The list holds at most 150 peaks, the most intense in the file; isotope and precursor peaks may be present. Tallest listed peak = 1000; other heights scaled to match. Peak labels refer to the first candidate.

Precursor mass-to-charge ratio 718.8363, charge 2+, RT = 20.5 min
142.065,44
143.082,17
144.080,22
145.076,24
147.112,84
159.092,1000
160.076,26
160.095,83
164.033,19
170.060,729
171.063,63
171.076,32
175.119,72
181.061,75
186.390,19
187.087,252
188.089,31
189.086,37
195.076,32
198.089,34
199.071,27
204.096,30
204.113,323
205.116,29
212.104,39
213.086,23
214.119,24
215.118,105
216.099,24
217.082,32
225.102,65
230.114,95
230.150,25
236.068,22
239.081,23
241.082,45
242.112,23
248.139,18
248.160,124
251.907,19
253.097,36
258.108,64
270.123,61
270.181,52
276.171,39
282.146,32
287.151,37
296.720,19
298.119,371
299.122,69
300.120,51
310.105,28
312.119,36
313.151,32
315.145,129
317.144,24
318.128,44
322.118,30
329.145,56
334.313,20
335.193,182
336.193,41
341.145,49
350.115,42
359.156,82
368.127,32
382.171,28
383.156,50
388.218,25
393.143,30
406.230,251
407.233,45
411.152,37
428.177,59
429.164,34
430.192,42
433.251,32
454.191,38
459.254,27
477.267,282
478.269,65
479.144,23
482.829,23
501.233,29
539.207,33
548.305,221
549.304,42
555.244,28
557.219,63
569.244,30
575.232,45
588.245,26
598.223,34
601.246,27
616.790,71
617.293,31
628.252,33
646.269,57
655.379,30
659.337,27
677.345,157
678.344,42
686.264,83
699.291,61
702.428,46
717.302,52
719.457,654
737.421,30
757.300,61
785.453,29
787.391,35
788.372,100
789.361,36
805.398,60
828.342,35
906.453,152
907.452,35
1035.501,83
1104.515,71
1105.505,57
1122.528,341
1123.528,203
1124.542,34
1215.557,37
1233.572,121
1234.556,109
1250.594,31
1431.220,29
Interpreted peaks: 147.112 is y1 +K | 248.160 is y2 +T | 335.193 is y3 +S | 406.230 is y4 +A | 477.267 is y5 +A | 548.305 is y6 +A | 677.345 is y7 +E | 805.398 is y8 +Q | 906.453 is y9 +T | 1035.501 is y10 +E | 1122.528 is y11 +S | 1250.594 is y12 +Q | 315.145 is b2 +WQ | 230.150 is y2-H2O | 388.218 is y4-H2O | 459.254 is y5-H2O | 659.337 is y7-H2O | 787.391 is y8-H2O | 788.372 is y8-NH3 | 1104.515 is y11-H2O | 1105.505 is y11-NH3 | 616.790 is y12-H2O(2+) | 298.119 is b2-NH3 | 287.151 is a2 | 143.082 is int. AA | 171.076 is int. ST-H2O | 189.086 is int. ST | 198.089 is int. QS-H2O | 199.071 is int. SE-H2O | 212.104 is int. TQ-H2O | 214.119 is int. AAA | 216.099 is int. QS | 217.082 is int. SE | 230.114 is int. TQ | 258.108 is int. QE | 300.120 is int. SET-H2O | 318.128 is int. SET | 329.145 is int. QEA | 341.145 is int. ETQ-H2O | 359.156 is int. ETQ | 430.192 is int. TQEA | 159.092 is immonium W | 160.095 is immonium W M+1 | 299.122 is b2-NH3 M+1 | 336.193 is y3 M+1 | 407.233 is y4 M+1 | 478.269 is y5 M+1 | 549.304 is y6 M+1 | 617.293 is y12-H2O(2+) M+1 | 678.344 is y7 M+1 | 907.452 is y9 M+1 | 1123.528 is y11 M+1 | 1124.542 is y11 M+2
Possible peptides:
  WQSETQEAAASTK, probability 99%
Calculated monoisotopic mass: 1435.6579 Da
Matched intensity: 53%
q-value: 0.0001
Source protein: Coatomer subunit gamma (MMYC01_200801, A0A175WG01)
Location: 173-185
Residues whose order the peaks leave open: none

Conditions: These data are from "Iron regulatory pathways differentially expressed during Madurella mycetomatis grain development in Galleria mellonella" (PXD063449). Derived from Madurella mycetomatis. Sample details: strain: MM55; material: mycelia; treatment: iron limitation; time: 7 days; medium: iron-deplete yeast nitrogen base with glucose and glutamine, pH 6.5; extract: SDS lysate, FASP tryptic digest. Proteolysis: trypsin. The fragmentation method was HCD, and the measurements were made on Q Exactive.